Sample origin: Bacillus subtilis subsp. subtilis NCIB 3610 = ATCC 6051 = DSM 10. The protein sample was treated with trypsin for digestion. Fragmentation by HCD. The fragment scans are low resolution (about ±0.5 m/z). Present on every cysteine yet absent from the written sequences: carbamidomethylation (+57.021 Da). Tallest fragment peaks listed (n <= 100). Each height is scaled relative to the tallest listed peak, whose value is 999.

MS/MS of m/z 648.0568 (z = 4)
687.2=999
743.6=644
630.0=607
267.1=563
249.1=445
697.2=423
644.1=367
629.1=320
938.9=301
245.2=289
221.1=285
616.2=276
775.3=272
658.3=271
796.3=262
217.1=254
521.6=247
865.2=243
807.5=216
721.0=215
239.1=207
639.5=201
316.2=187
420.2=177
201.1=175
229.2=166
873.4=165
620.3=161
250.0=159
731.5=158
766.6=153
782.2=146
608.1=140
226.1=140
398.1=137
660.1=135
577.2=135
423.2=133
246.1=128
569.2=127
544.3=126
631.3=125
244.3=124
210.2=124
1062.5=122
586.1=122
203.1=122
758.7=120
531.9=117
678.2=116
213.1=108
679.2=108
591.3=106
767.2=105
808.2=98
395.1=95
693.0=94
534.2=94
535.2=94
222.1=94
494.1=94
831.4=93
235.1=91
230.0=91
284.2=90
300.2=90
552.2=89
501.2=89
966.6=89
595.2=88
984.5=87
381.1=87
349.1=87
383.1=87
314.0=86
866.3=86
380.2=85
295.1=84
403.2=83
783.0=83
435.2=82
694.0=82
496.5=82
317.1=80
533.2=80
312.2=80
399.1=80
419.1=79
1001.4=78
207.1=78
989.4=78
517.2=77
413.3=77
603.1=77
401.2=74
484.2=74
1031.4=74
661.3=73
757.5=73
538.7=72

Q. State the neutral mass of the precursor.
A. The m/z less the proton mass (1.00728), all multiplied by 4, is 2588.198 Da.

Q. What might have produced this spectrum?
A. EHMNTTFDKIDSESAYREFLR, 99%

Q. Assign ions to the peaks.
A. y11++ 687.2, y12++ 743.6, b2+ 267.1, b2-H2O+ 249.1, b6-NH3+ 697.2, y10++ 629.1, y15++ 938.9, y14++ 865.2, y13++ 807.5, a2+ 239.1, b3+ 398.1, b5-H2O+ 595.2, y3+ 435.2, y16++ 989.4, b13+++ 517.2, a4+ 484.2, y13+++ 538.7

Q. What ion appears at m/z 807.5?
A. Ion y13++ is the peak at m/z 807.5: the last 13 residues (KIDSESAYREFLR), charge 2+.

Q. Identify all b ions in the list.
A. b2, b3 and b13.

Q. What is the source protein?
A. Protein LiaH (liaH, O32201), residues 149 to 169.